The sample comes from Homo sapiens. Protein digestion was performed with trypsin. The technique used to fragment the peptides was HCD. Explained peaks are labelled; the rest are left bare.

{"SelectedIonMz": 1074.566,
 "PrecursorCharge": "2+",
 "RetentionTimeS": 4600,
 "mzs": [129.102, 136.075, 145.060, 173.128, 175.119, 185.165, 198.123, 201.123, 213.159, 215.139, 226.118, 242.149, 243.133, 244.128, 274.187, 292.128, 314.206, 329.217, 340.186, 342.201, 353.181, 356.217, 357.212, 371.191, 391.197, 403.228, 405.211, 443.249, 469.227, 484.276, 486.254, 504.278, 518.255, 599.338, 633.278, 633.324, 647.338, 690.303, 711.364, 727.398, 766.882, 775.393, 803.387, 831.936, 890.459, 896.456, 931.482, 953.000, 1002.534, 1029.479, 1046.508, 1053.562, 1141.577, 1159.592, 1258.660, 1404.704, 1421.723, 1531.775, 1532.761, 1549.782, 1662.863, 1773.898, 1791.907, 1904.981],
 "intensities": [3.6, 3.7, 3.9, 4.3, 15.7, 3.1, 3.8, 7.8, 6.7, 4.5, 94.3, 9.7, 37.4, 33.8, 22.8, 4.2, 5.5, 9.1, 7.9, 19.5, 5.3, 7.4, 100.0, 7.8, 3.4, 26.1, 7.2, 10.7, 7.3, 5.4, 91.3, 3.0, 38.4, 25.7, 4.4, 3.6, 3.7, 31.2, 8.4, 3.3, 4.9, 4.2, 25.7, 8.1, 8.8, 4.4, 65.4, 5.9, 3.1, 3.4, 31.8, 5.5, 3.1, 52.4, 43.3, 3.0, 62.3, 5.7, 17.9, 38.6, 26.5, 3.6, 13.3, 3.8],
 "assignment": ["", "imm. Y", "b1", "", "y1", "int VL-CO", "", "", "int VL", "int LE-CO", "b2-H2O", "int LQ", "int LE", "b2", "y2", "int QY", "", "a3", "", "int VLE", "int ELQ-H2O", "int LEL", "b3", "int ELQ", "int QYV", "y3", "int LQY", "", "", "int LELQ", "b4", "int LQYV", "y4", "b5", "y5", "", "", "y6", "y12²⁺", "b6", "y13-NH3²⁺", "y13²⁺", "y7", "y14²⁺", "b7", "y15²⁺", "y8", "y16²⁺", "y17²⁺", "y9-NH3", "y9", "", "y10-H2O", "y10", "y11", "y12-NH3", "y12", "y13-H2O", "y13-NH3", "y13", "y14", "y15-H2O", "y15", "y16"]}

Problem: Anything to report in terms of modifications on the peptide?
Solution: Yes, it bears carbamylation on the N-terminus.

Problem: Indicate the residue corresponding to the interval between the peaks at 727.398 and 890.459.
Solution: The peaks are 163.061 apart, matching tyrosine (Y) with residue mass 163.063.

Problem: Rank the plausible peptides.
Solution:
* (carb)-TVLELQYVLDKLGDDEVR: very strong, 99%

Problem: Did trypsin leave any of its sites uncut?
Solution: No cut occurred after K11, so the count is 1.

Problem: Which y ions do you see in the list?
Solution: y1, y2, y3, y4, y5, y6, y7, y8, y9, y10, y11, y12, y13, y14, y15, y16 and y17.

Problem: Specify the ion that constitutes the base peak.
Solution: Ion b3 is the peak at m/z 357.212: the first 3 residues (TVL), charge 1+.